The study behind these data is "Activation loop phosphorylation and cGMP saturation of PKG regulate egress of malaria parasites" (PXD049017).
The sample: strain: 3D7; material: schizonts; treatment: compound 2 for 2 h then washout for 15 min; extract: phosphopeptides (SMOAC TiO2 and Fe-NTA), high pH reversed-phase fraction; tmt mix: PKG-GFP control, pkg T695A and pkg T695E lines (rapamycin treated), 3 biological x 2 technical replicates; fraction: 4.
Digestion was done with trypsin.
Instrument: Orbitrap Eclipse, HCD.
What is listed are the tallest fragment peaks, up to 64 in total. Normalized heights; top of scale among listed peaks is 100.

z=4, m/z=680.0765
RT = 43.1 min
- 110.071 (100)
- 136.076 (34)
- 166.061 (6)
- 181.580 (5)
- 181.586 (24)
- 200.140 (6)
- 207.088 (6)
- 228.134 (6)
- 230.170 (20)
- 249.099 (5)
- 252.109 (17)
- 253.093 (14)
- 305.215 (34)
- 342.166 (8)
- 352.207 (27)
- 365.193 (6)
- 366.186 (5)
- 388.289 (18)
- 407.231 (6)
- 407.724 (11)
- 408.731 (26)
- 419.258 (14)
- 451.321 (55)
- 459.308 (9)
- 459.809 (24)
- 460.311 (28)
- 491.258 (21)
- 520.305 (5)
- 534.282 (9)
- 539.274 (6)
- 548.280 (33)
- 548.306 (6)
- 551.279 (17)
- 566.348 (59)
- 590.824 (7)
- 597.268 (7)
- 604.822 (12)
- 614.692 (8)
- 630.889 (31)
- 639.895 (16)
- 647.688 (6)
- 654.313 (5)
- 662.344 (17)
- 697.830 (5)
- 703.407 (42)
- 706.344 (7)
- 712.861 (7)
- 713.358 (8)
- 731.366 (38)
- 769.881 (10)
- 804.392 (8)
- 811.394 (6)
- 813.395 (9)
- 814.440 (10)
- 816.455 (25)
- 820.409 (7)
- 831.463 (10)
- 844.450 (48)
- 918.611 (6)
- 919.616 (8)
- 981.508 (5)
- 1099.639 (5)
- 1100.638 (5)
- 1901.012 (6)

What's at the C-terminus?
Lysine [K].

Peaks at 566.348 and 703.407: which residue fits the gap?
gap=137.059; residue=histidine (H); residue mass=137.059

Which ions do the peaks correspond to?
110.07 -> immonium H, 136.08 -> immonium Y, 200.14 -> int NI-CO, 228.13 -> int NI, 252.11 -> int HN, 253.09 -> int HD, 305.22 -> cleaved tag, 352.21 -> y3^2, 365.19 -> int IHN, 407.23 -> y4-H2O^2, 407.72 -> y4-NH3^2, 419.26 -> b1, 451.32 -> y1, 491.26 -> b6-H3PO4^2, 520.31 -> a2, 548.28 -> b7-H3PO4^2, 548.31 -> b2, 566.35 -> y2, 597.27 -> b7^2, 604.82 -> b8-H3PO4^2, 654.31 -> y8-NH3^2, 662.34 -> b3, 697.83 -> y9-NH3^2, 703.41 -> y3, 706.34 -> y9^2, 712.86 -> b10-H3PO4^2, 713.36 -> b10-H3PO4^2+i, 731.37 -> b4-H3PO4, 769.88 -> b11-H3PO4^2, 811.39 -> y11-NH3^2, 813.40 -> b12-H3PO4^2, 814.44 -> y4-NH3, 831.46 -> y4, 844.45 -> b5-H3PO4, 981.51 -> b6-H3PO4

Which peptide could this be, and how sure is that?
(+304.21)-NENS(+79.97)IHNISENSYQHDK(+304.21)
Assignment confidence: very strong, 99%

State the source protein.
Uncharacterized protein (PF3D7_1227700, Q8I5E1), residues 110 to 126.

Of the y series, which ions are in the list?
y1, y2, y3, y4 and y9.

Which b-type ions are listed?
b1, b2, b3 and b7.